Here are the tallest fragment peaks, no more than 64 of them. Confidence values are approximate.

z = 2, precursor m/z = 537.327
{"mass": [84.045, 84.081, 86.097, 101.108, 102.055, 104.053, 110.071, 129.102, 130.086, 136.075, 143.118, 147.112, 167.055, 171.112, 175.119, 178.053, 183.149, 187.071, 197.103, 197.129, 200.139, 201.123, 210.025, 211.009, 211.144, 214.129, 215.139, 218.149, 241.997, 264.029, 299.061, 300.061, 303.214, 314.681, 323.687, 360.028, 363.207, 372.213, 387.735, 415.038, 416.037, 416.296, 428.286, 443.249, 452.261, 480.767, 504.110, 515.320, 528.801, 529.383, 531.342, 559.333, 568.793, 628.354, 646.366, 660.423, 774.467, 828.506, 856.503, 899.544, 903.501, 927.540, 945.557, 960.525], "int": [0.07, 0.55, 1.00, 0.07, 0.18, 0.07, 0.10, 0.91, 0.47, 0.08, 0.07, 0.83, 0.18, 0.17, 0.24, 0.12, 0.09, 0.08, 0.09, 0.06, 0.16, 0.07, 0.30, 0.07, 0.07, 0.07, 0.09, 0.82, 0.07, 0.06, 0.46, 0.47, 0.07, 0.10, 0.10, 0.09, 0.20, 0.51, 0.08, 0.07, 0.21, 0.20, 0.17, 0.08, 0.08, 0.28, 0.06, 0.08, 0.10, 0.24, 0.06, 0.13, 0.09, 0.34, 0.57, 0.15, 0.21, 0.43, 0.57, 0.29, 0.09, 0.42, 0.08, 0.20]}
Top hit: GRVFVSPLAK (99%)
Elemental formula: C50H84N14O12 | Monoisotopic mass: 1072.6393 Da
Peak annotations:
84.081  immonium K-NH3
86.097  immonium L/I
101.108  immonium K
129.102  y1-H2O
130.086  y1-NH3
147.112  y1
183.149  internal PL-CO
197.103  b2-NH3
200.139  y2-H2O
201.123  y2-NH3
211.144  internal PL
214.129  b2
218.149  y2
314.681  b6-H2O(2+)
323.687  b6(2+)
363.207  b7-H2O(2+)
372.213  b7(2+)
428.286  y4
515.320  y5
531.342  a5
559.333  b5
628.354  b6-H2O
646.366  b6
828.506  a8
856.503  b8
899.544  a9
927.540  b9

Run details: The study covers Homo sapiens and Mus musculus. Proteins were digested with trypsin. The mass spectrometer used for acquisition was Q Exactive.